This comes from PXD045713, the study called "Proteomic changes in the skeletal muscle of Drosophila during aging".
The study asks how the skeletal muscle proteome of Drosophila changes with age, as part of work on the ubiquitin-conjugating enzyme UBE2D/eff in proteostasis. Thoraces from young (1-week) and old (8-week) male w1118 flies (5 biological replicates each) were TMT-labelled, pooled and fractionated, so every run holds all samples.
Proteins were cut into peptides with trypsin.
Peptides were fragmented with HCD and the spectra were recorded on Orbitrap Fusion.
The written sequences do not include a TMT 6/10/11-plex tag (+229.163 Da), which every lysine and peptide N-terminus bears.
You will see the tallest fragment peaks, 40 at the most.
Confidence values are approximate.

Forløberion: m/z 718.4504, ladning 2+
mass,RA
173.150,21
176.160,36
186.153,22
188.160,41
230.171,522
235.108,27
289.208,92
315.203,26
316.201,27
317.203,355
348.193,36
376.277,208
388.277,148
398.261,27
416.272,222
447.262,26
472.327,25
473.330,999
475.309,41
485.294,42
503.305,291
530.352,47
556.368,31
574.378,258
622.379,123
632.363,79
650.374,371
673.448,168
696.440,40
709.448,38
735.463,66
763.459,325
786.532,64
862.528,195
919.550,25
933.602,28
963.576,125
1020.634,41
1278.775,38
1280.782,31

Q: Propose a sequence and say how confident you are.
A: SVSFIVTPK
Match probability: 0.99

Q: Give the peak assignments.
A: 376.277 y1 | 473.330 y2 | 574.378 y3 | 673.448 y4 | 786.532 y5 | 933.602 y6 | 1020.634 y7 | 317.203 b1 | 416.272 b2 | 503.305 b3 | 650.374 b4 | 763.459 b5 | 862.528 b6 | 963.576 b7 | 556.368 y3-H2O | 398.261 b2-H2O | 485.294 b3-H2O | 632.363 b4-H2O | 289.208 a1 | 388.277 a2 | 475.309 a3 | 622.379 a4 | 735.463 a5 | 709.448 precursor-H2O²⁺ | 235.108 internal SF | 348.193 internal SFI | 447.262 internal VSFI | 230.171 cleaved tag

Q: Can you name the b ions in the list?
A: b1, b2, b3, b4, b5, b6 and b7.

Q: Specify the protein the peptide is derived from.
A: TEP1-F (Tep3, Q9NFV6), residues 827 to 835.